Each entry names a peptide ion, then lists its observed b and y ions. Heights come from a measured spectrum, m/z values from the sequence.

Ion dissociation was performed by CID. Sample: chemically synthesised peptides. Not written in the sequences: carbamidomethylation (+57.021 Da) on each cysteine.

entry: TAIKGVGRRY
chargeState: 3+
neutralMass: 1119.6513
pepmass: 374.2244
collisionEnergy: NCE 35
mz_values: [173.092, 182.081, 286.176, 314.195, 354.201, 418.248, 470.296, 471.293, 474.791, 510.309]
intensity_values: [140, 30, 10, 40, 210, 440, 20, 20, 999, 200]
ion: ["b2", "y1", "b3", "b7^2+", "y6^2+", "y7^2+", "b9^2+", "b5", "y8^2+", "y9^2+"]

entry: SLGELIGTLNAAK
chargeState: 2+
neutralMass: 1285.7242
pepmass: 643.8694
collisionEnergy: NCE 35
mz_values: [201.123, 218.150, 258.145, 289.187, 387.187, 403.230, 450.779, 500.271, 516.314, 543.811, 600.353, 613.356, 617.362, 670.377, 674.383, 771.425, 787.467, 884.509, 900.551, 998.552, 1029.594, 1069.589, 1086.615, 1140.626]
intensity_values: [20, 10, 10, 20, 70, 120, 10, 170, 90, 40, 20, 430, 190, 50, 999, 50, 470, 70, 220, 30, 20, 30, 130, 40]
ion: ["b2", "y2", "b3", "y3", "b4", "y4", "y9^2+", "b5", "y5", "y11^2+", "y12^2+", "b6", "y6", "b7", "y7", "b8", "y8", "b9", "y9", "b10", "y10", "b11", "y11", "b12"]

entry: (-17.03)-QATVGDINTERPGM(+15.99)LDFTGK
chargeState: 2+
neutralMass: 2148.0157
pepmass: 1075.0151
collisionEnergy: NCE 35
mz_values: [305.182, 383.193, 440.214, 452.250, 555.241, 567.277, 569.290, 668.325, 680.361, 684.335, 741.356, 782.368, 797.898, 827.397, 855.412, 883.416, 884.418, 933.457, 981.471, 983.981, 1001.962, 1012.458, 1137.572, 1168.559, 1265.612, 1266.615, 1322.634, 1367.662, 1469.669, 1481.705, 1582.753, 1594.789, 1697.780, 1766.838, 1844.848, 1945.896]
intensity_values: [20, 70, 30, 330, 170, 90, 10, 70, 60, 20, 80, 20, 999, 20, 50, 170, 100, 110, 330, 70, 20, 40, 260, 589, 10, 60, 40, 120, 50, 160, 60, 30, 340, 30, 80, 70]
ion: ["y3", "b4", "b5", "y4", "b6", "y5", "y10^2+", "b7", "y6", "y12^2+", "y13^2+", "b8", "y14^2+", "y7", "y15^2+", "b9", "y8", "y17^2+", "y9", "y18^2+", "b19^2+", "b10", "y10", "b11", "b12", "y11", "b13", "y12", "b14", "y13", "b15", "y14", "b16", "y16", "b17", "b18"]